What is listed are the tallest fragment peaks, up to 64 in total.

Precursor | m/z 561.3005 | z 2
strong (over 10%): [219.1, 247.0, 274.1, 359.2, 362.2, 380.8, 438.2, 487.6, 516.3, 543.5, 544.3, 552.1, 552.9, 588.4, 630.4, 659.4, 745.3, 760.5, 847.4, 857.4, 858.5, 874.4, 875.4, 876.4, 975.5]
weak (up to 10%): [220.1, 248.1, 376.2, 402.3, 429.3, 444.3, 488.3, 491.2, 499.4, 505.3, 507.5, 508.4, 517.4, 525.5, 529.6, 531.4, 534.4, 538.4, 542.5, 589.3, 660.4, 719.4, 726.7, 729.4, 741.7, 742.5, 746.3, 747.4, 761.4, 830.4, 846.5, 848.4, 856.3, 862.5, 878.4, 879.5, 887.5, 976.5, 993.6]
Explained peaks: y4 at 531.4, y5 +G at 588.4, y6 +A at 659.4, y7 +T at 760.5, y7²⁺ at 380.8, y8 +D at 875.4, y8²⁺ at 438.2, b2 +FV at 247.0, b3 +D at 362.2, b7 at 747.4, b8 +V at 846.5, b9 +E at 975.5, y8-H2O at 857.4, b5-H2O at 516.3, b7-H2O at 729.4, a2 at 219.1, a7 at 719.4, prec-H2O²⁺ at 552.1, b5-H2O+i at 517.4, y5+i at 589.3, y6+i at 660.4, y7+i at 761.4, y8+i at 876.4, b9+i at 976.5
ID: FVDTAGRVEK (prob. 99%)
Backbone bonds with an ion: 8 of 9
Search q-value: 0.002
Observed mass: 1120.586 Da
Order not shown by the fragments: F1-V2

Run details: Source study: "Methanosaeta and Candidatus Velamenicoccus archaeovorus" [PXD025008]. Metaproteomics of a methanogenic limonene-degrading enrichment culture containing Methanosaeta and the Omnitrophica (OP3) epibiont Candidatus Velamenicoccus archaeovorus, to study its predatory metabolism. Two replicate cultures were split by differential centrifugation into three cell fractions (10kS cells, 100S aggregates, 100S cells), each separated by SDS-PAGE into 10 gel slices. Experimental condition: run type: fraction series; organism: Methanosaeta and Candidatus Velamenicoccus archaeovorus (enrichment culture); material: cells; medium: methanogenic medium with limonene as carbon source; extract: 10 000 S pellet (10kS cells); fraction: gel slice 10. The sample was digested using trypsin. These are CID spectra acquired on LTQ Orbitrap Velos. MS2 resolution: low (0.5 m/z tolerance).